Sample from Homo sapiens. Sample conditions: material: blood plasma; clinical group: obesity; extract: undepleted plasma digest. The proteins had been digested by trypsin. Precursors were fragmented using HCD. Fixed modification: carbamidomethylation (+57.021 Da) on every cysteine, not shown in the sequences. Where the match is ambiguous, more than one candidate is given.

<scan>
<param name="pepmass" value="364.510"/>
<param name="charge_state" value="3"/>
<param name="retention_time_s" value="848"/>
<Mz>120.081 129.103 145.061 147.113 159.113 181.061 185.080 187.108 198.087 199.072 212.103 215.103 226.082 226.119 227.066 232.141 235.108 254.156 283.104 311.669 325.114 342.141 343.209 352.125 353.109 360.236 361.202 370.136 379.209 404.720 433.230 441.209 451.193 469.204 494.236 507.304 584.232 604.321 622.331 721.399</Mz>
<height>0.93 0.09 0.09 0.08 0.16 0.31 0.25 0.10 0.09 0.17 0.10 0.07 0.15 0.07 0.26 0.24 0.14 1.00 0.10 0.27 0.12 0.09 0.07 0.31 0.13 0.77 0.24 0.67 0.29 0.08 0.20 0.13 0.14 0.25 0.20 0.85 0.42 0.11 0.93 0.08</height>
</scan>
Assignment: (pyro)-QDGSVDFGRK
ID confidence: very strong
Modified residues: cyclisation to pyroglutamate on the N-terminus | Monoisotopic mass: 1090.5043 Da | Bonds covered: 7 of 9 | Protein: Fibrinogen beta chain (FGB, P02675) | Location: 286-295 | Order not fixed by the main ion series: Q1-D2, G8-R9
Fragment ions:
- 120.081: Imm-F
- 129.103: y1-H2O
- 145.061: internal GS
- 147.113: y1
- 159.113: internal SV-CO
- 187.108: internal SV
- 199.072: a2
- 215.103: internal VD
- 227.066: b2
- 254.156: y4++
- 311.669: y5++
- 343.209: y3-NH3
- 353.109: b4-H2O
- 360.236: y3
- 361.202: y6++
- 404.720: y7++
- 433.230: y8++
- 507.304: y4
- 604.321: y5-H2O
- 622.331: y5
- 721.399: y6